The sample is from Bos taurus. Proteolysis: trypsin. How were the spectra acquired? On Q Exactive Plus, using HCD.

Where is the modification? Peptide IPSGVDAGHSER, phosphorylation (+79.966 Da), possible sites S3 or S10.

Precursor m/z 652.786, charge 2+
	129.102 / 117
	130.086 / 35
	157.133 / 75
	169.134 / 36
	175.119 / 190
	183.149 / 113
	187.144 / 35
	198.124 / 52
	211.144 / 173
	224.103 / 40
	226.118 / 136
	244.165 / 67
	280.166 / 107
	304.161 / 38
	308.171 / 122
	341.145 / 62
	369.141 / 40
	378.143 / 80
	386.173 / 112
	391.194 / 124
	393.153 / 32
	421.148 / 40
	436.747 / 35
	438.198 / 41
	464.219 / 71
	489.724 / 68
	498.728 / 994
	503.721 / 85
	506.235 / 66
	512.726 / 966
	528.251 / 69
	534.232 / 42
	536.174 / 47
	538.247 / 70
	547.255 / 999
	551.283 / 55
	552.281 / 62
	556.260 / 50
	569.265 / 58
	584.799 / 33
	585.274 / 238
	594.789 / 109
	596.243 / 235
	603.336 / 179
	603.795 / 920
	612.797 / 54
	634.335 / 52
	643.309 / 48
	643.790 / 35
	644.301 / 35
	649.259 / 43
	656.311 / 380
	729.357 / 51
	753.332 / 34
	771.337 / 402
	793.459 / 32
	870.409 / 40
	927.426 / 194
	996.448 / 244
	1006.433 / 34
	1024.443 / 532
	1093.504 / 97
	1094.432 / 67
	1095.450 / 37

The fragment evidence, y5 at 585.274, y6 at 656.311 and y7 at 771.337, agrees with S3 but not with S10. The site is S3, that is, IPS[Phospho]GVDAGHSER.

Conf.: 99%
What each peak is:
y1 175.119
a2 183.149
b2 211.144
b3-H3PO4 280.166
y2 304.161
b3 378.143
y7(2+) 386.173
y3 391.194
int PS[Phospho]GV 421.148
y9(2+) 464.219
y10-H3PO4(2+) 498.728
a5 506.235
y4 528.251
b5 534.232
int PS[Phospho]GVD 536.174
y11-H3PO4(2+) 547.255
b6-H3PO4 551.283
y5 585.274
y11(2+) 596.243
p-H3PO4(2+) 603.795
b6 649.259
y6 656.311
y7-H2O 753.332
y7 771.337
y8 870.409
y9 927.426
y10-H3PO4 996.448
y11-H3PO4 1093.504
y10 1094.432